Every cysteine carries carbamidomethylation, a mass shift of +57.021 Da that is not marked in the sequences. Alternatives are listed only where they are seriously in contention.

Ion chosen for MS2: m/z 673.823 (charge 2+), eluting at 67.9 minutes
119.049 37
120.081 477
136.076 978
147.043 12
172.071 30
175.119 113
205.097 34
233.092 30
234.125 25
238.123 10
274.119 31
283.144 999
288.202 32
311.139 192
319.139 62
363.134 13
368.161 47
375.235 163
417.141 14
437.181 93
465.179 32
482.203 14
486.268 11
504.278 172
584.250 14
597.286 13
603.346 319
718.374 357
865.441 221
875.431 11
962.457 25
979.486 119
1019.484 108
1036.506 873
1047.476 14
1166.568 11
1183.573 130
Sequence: YFGNFDVESLR
Confidence: almost certain, 99%
Modified residues: none; Formula: C62H87N15O19; Monoisotopic mass: 1345.6303 Da; Explained intensity: 94%; Bond coverage: 10 of 10; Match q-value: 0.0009; Residues the ladder does not order: none
Matched peaks: imm. F = 120.081 | imm. Y = 136.076 | internal GN = 172.071 | y1 = 175.119 | internal FG = 205.097 | a2 = 283.144 | y2 = 288.202 | b2 = 311.139 | internal FGN = 319.139 | b3 = 368.161 | y3 = 375.235 | b4-NH3 = 465.179 | b4 = 482.203 | y4-H2O = 486.268 | y4 = 504.278 | y5 = 603.346 | y6 = 718.374 | y7 = 865.441 | y8-NH3 = 962.457 | y8 = 979.486 | y9-NH3 = 1019.484 | y9 = 1036.506 | y10 = 1183.573

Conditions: Virions purified by sucrose gradient, lysed in 0.5% SDS at 65°C, TCA precipitated, reduced with DTT, alkylated with iodoacetamide, trypsin digested; nanoLC-MS/MS on EASY-nLC 1200 with Q Exactive Plus, Mascot search. Sample conditions: organism: Medusavirus; material: purified virus particles; extract: whole virion proteins, tryptic digest; genome: AP018495. Proteins were subjected to digestion with trypsin. These spectra were measured on Q Exactive Plus.